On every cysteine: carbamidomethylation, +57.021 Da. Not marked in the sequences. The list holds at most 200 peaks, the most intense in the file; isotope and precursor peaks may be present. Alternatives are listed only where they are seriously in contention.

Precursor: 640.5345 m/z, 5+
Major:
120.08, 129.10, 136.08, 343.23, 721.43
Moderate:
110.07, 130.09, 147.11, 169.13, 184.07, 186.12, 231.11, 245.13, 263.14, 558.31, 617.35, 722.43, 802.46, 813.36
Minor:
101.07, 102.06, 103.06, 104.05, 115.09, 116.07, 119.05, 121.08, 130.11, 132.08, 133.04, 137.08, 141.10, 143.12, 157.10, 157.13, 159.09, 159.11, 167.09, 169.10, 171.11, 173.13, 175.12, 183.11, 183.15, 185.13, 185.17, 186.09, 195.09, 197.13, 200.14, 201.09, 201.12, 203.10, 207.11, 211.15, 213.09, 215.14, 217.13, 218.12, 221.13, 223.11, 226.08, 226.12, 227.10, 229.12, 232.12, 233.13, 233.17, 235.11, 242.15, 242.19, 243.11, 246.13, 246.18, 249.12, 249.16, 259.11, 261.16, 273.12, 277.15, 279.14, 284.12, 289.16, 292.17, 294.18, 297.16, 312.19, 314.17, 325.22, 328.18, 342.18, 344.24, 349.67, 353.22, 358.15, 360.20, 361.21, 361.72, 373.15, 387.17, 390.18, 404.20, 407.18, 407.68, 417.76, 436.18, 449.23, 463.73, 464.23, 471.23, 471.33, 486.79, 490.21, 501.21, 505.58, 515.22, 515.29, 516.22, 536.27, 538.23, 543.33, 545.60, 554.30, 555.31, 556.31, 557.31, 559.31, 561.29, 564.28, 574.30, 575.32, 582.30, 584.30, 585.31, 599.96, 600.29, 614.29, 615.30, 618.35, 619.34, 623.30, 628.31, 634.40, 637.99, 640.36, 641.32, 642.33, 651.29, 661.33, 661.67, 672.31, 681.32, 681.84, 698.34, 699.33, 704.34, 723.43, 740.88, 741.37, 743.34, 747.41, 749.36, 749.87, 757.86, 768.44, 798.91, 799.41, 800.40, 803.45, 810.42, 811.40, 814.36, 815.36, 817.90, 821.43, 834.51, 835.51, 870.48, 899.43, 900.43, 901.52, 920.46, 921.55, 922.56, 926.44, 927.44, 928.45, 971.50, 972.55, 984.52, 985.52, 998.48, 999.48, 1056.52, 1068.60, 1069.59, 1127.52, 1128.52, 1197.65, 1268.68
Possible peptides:
1. EFNQVEIKPEM[Oxidation]VGHYLAEFSISYKPVK | highly likely
Mods: oxidation on M11; Precursor error: +7.9 ppm; Explained intensity: 43%; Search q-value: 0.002; Protein match: Ribosomal protein S12 (NCU00971, Q7SGF1); Neutral mass: 3197.636 Da
Fragment ions:
147.11	y1
246.18	y2
343.23	y3
471.33	y4
634.40	y5
721.43	y6
361.21	y6++
834.51	y7
417.76	y7++
921.55	y8
1068.60	y9
1197.65	y10
1268.68	y11
585.31	y25^5
681.32	b11++
129.10	y1-H2O
130.09	y1-NH3
325.22	y3-H2O
984.52	y17-NH3++
259.11	b2-H2O
373.15	b3-H2O
501.21	b4-H2O
600.29	b5-H2O
971.50	b8-NH3
672.31	b11-H2O++
900.43	b15-H2O++
102.06	a1
249.12	a2
314.17	int LAE
342.18	int NQV
390.18	int FNQ
101.07	imm. Q
104.05	imm. M
110.07	imm. H
120.08	imm. F
136.08	imm. Y
121.08	imm. F isotope
130.11	y1-H2O isotope
137.08	imm. Y isotope
344.24	y3 isotope
361.72	y6++ isotope
722.43	y6 isotope
723.43	y6 2nd isotope
835.51	y7 isotope
922.56	y8 isotope

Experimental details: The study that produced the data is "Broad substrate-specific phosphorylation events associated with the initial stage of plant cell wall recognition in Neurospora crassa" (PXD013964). Organism of origin: Neurospora crassa. The sample: strain: FGSC 2489; genotype: wild type; medium: Vogel's salts, pre-grown on 2% sucrose; treatment: cellobiose; dose: 0.5%; time: 2 minute. Peptides were generated by digestion with trypsin. Acquisition was done on Q Exactive.